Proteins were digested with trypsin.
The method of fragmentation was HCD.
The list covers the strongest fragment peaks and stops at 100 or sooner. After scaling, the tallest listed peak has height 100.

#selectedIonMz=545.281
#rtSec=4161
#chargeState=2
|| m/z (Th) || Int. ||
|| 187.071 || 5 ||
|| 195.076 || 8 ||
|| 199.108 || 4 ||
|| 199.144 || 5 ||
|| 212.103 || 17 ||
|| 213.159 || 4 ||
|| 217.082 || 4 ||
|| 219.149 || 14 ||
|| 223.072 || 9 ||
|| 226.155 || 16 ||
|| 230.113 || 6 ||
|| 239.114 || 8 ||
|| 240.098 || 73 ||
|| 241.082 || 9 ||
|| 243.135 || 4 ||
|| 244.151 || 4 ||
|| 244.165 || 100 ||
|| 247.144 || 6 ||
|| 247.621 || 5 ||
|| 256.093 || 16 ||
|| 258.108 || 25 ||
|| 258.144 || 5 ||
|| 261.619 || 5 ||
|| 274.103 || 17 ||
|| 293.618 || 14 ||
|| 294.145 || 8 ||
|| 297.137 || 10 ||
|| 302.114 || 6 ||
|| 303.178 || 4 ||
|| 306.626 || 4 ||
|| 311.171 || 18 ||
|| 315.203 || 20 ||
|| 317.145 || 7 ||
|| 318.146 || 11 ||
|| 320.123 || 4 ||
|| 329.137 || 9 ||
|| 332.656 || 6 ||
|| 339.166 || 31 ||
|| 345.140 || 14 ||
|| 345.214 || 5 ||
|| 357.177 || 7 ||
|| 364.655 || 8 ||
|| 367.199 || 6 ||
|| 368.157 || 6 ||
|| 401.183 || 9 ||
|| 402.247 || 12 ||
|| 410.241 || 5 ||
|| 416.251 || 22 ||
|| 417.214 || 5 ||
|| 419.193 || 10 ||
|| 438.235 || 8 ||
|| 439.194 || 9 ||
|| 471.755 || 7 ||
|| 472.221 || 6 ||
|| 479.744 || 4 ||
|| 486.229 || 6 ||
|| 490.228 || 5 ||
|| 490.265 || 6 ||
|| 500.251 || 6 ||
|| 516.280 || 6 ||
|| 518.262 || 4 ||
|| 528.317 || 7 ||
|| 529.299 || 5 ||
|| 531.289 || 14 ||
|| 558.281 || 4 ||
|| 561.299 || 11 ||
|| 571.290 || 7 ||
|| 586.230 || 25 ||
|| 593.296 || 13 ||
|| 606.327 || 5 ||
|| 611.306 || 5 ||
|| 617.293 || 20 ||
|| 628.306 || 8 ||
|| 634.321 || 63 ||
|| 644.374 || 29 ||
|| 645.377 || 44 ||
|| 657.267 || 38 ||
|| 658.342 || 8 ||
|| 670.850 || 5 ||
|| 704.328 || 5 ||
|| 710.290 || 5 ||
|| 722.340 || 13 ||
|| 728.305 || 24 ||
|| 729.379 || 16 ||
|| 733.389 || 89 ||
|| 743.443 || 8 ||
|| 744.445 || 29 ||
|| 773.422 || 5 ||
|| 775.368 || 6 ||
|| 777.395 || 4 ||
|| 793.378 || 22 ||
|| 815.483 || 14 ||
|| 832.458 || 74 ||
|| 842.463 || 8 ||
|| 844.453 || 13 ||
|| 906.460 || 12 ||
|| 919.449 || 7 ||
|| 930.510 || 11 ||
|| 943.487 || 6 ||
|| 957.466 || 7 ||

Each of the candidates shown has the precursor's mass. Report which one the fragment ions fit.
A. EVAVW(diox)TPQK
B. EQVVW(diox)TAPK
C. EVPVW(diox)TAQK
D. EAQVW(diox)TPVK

Choice B (EQVVW(diox)TAPK). The b and y ions that match come to 1 for A, 10 for B, 0 for C and 0 for D.

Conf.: 0.90
Assignments: 199.14 -> int. VV, 226.16 -> y(2)-H2O, 230.11 -> a(2), 240.10 -> b(2)-H2O, 241.08 -> b(2)-NH3, 244.17 -> y(2), 258.11 -> b(2), 302.11 -> int. W(diox)T-H2O, 315.20 -> y(3), 318.15 -> int. VW(diox), 320.12 -> int. W(diox)T, 339.17 -> b(3)-H2O, 357.18 -> b(3), 367.20 -> y(6)^2+, 401.18 -> int. VW(diox)T-H2O, 416.25 -> y(4), 417.21 -> int. VVW(diox), 419.19 -> int. VW(diox)T, 438.24 -> b(4)-H2O, 471.76 -> y(8)-H2O^2+, 490.23 -> int. VW(diox)TA, 518.26 -> int. VVW(diox)T, 617.29 -> y(5)-NH3, 634.32 -> y(5), 733.39 -> y(6), 775.37 -> b(6), 832.46 -> y(7), 943.49 -> y(8)-NH3